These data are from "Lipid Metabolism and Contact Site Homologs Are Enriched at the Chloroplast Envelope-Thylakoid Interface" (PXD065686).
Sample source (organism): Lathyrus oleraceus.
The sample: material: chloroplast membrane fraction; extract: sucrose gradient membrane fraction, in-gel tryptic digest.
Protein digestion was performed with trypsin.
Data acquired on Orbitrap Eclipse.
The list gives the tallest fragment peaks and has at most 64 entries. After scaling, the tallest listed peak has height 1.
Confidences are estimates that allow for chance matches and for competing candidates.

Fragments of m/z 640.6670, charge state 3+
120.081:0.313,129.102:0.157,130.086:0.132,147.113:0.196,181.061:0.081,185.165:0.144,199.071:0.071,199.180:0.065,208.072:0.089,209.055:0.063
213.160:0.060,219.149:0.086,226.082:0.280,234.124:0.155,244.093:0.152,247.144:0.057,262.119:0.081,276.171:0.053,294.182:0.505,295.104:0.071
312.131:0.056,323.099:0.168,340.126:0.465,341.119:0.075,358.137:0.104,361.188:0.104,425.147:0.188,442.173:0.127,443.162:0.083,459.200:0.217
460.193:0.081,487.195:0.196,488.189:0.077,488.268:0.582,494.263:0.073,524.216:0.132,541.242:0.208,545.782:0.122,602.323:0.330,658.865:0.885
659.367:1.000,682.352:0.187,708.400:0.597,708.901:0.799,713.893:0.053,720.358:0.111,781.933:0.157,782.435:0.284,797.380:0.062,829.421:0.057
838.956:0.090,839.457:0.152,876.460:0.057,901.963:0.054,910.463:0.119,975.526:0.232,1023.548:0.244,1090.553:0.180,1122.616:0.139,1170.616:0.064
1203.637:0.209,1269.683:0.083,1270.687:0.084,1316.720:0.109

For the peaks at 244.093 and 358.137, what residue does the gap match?
The spacing of 114.044 matches asparagine (N), whose residue mass is 114.043.

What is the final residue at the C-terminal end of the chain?
Lysine [K].

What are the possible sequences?
ENNFVILDVRPEAEFK
P(correct): 99%

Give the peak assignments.
F immonium: 120.081
y1-H2O: 129.102
y1-NH3: 130.086
y1: 147.113
internal VI-CO: 185.165
internal VI: 213.160
internal FV-CO: 219.149
b2-H2O: 226.082
internal NF-CO: 234.124
b2: 244.093
internal FV: 247.144
internal NF: 262.119
y2-H2O: 276.171
y2: 294.182
b3-H2O: 340.126
b3: 358.137
internal NFV: 361.188
b4-H2O: 487.195
y8^2+: 488.268
y4: 494.263
y9^2+: 545.782
y10^2+: 602.323
y11^2+: 658.865
y11^2+ iso1: 659.367
y12^2+: 708.400
y12^2+ iso1: 708.901
y6: 720.358
y13^2+: 781.933
y13^2+ iso1: 782.435
y14^2+: 838.956
y14^2+ iso1: 839.457
y7: 876.460
y8: 975.526
y9: 1090.553
y10: 1203.637
y11: 1316.720